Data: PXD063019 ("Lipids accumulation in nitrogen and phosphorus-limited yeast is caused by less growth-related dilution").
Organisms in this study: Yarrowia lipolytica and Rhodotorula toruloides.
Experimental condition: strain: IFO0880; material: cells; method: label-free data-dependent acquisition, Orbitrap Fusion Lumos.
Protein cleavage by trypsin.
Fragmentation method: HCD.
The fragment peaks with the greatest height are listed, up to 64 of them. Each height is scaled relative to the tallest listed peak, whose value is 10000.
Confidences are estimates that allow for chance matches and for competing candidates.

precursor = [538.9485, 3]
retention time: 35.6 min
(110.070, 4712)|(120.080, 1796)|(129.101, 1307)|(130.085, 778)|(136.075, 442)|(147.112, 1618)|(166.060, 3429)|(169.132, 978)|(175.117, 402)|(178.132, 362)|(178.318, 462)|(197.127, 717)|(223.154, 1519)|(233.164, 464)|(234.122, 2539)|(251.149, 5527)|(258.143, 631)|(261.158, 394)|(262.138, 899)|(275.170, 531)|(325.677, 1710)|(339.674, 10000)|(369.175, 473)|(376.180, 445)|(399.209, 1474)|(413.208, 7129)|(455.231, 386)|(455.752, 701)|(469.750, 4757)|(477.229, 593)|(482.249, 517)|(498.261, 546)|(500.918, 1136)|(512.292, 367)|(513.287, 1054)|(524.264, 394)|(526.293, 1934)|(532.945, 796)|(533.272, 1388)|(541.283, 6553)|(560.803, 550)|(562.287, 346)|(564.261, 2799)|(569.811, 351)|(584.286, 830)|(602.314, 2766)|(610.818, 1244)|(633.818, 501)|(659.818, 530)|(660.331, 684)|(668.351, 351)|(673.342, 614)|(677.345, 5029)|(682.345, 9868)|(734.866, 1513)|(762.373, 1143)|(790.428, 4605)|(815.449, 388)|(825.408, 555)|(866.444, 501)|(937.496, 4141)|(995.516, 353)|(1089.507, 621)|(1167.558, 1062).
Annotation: 147.112 y1 +K; 262.138 y2 +D; 376.180 y3 +N; 477.229 y4 +T; 564.261 y5 +S; 677.345 y6 +L; 790.428 y7 +L; 937.496 y8 +F; 399.209 b3 +RQN; 541.283 b5 +AA; 339.674 b6^2 +H; 825.408 b7 +F; 413.208 b7^2; 469.750 b8^2 +L; 526.293 b9^2 +L; 569.811 b10^2 +S; 734.866 b13^2 +TND; 129.101 y1-18; 130.085 y1-17; 660.331 b6-18; 560.803 b10-18^2; 668.351 b12-18^2; 513.287 a5; 532.945 precursor-18^3; 533.272 precursor-17^3; 233.164 int(FL-28); 261.158 int(FL); 110.070 immonium H; 120.080 immonium F
Assignment: RQNAAHFLLSTNDK
Estimated probability: 0.99
Also possible: none close
Theoretical neutral mass: 1613.8274 Da | Mass error: -2.3 ppm | Matched intensity: 61% | Backbone bonds with an ion: 10 of 13 | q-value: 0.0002 | Measured neutral mass: 1613.824 Da